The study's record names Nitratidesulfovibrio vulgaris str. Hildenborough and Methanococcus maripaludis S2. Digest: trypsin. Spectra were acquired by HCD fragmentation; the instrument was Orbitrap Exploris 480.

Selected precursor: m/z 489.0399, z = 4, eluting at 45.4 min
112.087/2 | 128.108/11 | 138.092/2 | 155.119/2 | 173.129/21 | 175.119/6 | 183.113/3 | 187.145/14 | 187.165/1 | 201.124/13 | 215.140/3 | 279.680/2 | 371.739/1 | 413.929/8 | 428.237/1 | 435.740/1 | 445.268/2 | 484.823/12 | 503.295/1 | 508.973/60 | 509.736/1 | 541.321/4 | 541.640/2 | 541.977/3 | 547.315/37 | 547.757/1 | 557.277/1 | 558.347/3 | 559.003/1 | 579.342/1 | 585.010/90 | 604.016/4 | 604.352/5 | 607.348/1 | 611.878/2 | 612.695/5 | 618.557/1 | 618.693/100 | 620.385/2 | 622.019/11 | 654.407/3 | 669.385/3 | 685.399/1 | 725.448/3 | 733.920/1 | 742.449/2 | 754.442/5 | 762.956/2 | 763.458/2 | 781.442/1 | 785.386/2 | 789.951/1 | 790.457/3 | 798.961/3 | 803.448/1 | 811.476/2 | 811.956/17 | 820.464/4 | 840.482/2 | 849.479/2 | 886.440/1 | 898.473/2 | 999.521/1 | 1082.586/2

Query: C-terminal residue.
Residue: arginine (R).

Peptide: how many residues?
17 amino acid residues.

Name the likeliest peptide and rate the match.
VTIDGLDRDLLALLNRR (0.99)

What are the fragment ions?
imm R-NH3	112.09
a2	173.13
y1	175.12
b2-H2O	183.11
int(TI-CO)	187.15
b2	201.12
int(TI)	215.14
y4(2+)	279.68
y6(2+)	371.74
y10(3+)	413.93
y3-NH3	428.24
b8(2+)	435.74
y3	445.27
y8(2+)	484.82
y13(3+)	508.97
y4-NH3	541.32
y14(3+)	547.32
y4	558.35
y15(3+)	585.01
y10-NH3(2+)	611.88
y16(3+)	618.69
y10(2+)	620.39
y5-NH3	654.41
y11-NH3(2+)	669.39
y6-NH3	725.45
y13-NH3(2+)	754.44
y13(2+)	762.96
y13(2+) 13C	763.46
b15-NH3(2+)	803.45
y14-H2O(2+)	811.48
b15(2+)	811.96
y14(2+)	820.46

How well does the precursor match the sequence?
The error is +7.0 ppm, given a calculated m/z of 489.0365.